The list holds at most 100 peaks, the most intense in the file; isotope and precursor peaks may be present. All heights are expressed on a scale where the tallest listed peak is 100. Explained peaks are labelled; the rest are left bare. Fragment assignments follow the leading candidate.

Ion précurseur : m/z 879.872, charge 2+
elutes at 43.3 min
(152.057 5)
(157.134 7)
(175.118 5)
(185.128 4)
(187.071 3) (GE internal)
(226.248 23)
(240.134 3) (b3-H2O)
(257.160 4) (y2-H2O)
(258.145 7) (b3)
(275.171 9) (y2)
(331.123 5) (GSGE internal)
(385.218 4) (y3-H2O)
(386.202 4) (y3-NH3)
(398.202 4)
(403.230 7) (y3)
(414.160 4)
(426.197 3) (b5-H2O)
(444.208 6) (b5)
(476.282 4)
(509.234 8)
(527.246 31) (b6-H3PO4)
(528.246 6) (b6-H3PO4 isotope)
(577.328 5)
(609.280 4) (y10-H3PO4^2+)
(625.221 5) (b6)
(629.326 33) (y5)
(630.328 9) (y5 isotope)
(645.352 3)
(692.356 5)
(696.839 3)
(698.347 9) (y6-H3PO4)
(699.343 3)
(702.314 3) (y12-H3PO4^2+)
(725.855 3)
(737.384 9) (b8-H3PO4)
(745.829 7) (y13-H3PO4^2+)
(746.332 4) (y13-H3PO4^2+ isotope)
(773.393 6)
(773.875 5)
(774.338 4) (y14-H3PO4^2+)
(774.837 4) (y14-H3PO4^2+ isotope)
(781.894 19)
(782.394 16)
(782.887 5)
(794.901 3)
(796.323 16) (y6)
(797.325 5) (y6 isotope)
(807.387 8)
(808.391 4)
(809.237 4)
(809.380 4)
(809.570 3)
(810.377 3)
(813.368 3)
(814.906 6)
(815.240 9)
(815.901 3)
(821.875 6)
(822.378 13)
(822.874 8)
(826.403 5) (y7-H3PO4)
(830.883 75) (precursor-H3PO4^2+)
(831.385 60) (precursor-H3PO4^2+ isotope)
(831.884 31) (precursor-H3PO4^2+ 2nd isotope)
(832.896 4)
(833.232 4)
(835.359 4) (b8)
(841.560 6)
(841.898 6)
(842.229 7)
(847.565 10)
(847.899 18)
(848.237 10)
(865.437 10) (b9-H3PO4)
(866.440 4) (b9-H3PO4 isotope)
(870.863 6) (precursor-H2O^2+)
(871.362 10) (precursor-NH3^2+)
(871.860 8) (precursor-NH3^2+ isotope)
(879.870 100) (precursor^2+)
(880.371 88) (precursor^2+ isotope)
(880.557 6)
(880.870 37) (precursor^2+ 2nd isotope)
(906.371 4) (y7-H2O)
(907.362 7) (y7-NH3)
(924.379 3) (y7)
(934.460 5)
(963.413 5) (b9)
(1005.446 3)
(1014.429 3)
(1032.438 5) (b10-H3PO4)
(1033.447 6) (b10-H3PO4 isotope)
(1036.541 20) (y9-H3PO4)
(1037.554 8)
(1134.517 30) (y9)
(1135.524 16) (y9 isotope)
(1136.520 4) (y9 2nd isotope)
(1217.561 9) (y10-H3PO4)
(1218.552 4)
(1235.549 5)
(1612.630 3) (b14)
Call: LGSGET[Phospho]PLQS[Phospho]PEQQK (very high)
Formula: C67H113N19O32P2
Calculated mass: 1757.7274 Da
Intensity explained: 71%
Bond coverage: 9 of 14
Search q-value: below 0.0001
Neutral mass: 1757.729 Da
Residues the ladder does not order: L1-S3, G4-E5, P7-L8, P11-E12

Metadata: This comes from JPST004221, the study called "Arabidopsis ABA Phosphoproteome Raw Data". The sample was taken from Arabidopsis thaliana. Sample details: strain: Col-0; genotype: wild type; material: root; treatment: abscisic acid (ABA); dose: 50 µM; time: 0 min; extract: phosphopeptide enrichment (HAMMOC). Enzymatic digestion was performed using trypsin. How were the spectra acquired? On Q Exactive, using HCD.